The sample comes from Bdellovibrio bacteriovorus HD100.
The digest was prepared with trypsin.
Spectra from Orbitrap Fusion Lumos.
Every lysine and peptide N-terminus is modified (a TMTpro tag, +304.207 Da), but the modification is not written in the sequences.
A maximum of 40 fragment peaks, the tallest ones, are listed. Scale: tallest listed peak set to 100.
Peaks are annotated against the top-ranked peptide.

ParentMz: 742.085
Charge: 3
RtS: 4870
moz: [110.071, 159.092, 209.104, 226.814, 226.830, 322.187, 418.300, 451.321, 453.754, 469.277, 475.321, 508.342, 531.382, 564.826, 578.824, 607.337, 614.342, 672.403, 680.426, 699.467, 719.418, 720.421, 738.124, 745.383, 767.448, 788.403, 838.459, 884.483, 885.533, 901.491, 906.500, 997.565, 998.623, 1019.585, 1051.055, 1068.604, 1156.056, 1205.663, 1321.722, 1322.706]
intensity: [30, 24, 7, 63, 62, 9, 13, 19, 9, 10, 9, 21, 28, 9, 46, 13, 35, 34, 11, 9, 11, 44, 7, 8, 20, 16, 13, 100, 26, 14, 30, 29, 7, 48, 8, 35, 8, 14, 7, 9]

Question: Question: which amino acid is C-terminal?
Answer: Arginine, R.

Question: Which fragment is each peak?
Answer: 672.403 -> y6, 884.483 -> y8 +PD, 997.565 -> y9 +I, 1068.604 -> y10 +A, 1205.663 -> y11 +H, 607.337 -> b4, 720.421 -> b5 +I, 906.500 -> b6 +W, 1019.585 -> b7 +L, 578.824 -> b8++ +H, 614.342 -> b9++ +A, 719.418 -> b11++ +IP, 469.277 -> y4-NH3, 901.491 -> y17-NH3++, 209.104 -> int HA, 322.187 -> int LHA, 110.071 -> imm H, 159.092 -> imm W

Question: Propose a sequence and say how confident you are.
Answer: TGSGIWLHAIPDSVPLTR
Posterior probability: 0.99
Other contenders: none in contention

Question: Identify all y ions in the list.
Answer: y6, y8, y9, y10 and y11.